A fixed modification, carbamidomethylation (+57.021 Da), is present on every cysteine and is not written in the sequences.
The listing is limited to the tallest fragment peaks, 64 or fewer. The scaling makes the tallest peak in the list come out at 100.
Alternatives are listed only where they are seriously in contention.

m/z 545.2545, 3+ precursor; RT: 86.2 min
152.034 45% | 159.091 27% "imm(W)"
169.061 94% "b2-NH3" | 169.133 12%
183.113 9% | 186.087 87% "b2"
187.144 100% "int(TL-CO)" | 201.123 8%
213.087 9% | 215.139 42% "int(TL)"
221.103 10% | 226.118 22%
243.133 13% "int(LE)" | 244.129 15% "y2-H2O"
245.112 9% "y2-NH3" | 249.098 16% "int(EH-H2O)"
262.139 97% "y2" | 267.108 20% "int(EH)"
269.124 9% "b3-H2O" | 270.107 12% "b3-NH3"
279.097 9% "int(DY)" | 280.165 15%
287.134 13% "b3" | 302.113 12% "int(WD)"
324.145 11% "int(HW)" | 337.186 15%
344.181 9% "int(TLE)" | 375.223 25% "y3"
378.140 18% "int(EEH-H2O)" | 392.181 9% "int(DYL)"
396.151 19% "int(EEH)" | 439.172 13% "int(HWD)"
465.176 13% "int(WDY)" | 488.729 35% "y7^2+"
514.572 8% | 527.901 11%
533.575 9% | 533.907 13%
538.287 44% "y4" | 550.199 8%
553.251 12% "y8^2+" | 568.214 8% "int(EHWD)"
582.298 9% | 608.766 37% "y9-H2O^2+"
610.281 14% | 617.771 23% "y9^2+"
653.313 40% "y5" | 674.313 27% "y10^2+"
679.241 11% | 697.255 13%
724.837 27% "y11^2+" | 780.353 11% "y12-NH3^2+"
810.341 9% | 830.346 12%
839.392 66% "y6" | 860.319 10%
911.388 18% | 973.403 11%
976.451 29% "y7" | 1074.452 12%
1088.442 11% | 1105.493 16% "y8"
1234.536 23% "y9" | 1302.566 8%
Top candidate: GQTLEEHWDYLDK
Estimated confidence: high, 99%
Also possible: none
PTMs: none; Elemental formula: C73H104N18O25; Calculated monoisotopic mass: 1632.7420 Da; Precursor mass error: -0.2 ppm; Matched intensity: 77%; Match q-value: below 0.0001; Protein: Adenosylhomocysteinase (ahcY, Q5LLR0); Species: Ruegeria pomeroyi

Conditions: Organisms in this study: Alteromonas macleodii and Ruegeria pomeroyi DSS-3. Sample details: strain: DSS-3; material: cells; medium: acetate. Protease used: trypsin. The instrument in this experiment was Orbitrap Fusion.